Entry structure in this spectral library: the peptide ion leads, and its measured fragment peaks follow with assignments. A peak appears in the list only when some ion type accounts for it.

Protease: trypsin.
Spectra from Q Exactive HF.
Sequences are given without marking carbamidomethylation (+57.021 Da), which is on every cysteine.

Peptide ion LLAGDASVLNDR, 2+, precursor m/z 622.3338
-----
157.133=51 "internal LA-CO"
158.091=15 "y_1-NH3"
175.118=239 "y_1"
185.128=57 "internal LA"
199.180=880 "a_2"
227.175=456 "b_2"
242.149=23 "internal LAG"
244.092=109 "internal AGD"
273.117=12 "y_2-NH3"
290.145=32 "y_2"
298.212=38 "b_3"
315.129=40 "internal AGDA"
357.175=39 "internal LAGD"
387.160=37 "y_3-NH3"
404.187=72 "y_3"
465.218=11 "y_9-NH3 2+"
500.248=46 "y_4-NH3"
517.272=195 "y_4"
616.340=131 "y_5"
703.370=328 "y_6"
756.399=14 "y_7-H2O"
774.407=407 "y_7"
889.434=117 "y_8"
928.447=35 "y_9-H2O"
929.433=13 "y_9-NH3"
946.454=402 "y_9"
999.488=22 "y_10-H2O"
1000.475=37 "y_10-NH3"
1017.493=999 "y_10"
1130.586=66 "y_11"
-----
Assignment confidence: 99%

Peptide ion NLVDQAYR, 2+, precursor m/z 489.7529
-----
158.091=58 "y_1-NH3"
175.118=237 "y_1"
200.138=999 "a_2"
228.133=237 "b_2"
244.092=52 "internal DQ"
315.130=51 "internal DQA"
321.155=80 "y_2-NH3"
327.202=55 "b_3"
338.178=69 "y_2"
409.221=44 "y_3"
520.246=68 "y_4-NH3"
537.276=495 "y_4"
652.301=514 "y_5"
751.371=760 "y_6"
-----
Assignment confidence: 99%

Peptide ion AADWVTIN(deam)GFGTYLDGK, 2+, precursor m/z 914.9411
-----
159.092=999 "Imm-W"
186.125=40 "y_2-H2O"
187.144=78 "internal TI-CO"
197.128=79 "internal TI-H2O"
201.123=37 "internal VT"
204.134=236 "y_2"
215.139=35 "internal TI"
258.109=500 "b_3"
258.160=171 "internal WV-CO"
274.119=290 "internal DW-CO"
286.154=172 "internal WV"
302.113=428 "internal DW"
319.161=284 "y_3"
373.151=164 "internal ADW"
387.203=46 "internal WVT"
401.182=103 "internal DWV"
416.193=579 "a_4"
432.246=305 "y_4"
444.187=464 "b_4"
472.222=134 "internal ADWV"
502.228=39 "internal DWVT"
515.260=107 "a_5"
543.258=213 "b_5"
595.310=269 "y_5"
626.292=119 "b_6-H2O"
644.306=87 "b_6"
696.359=98 "y_6"
739.386=40 "b_7-H2O"
753.380=256 "y_7"
900.443=129 "y_8"
939.463=32 "y_9-H2O"
957.467=520 "y_9"
1054.486=123 "y_10-H2O"
1072.494=907 "y_10"
1185.576=289 "y_11"
1268.623=41 "y_12-H2O"
1286.628=617 "y_12"
1385.698=150 "y_13"
-----
Assignment confidence: 99%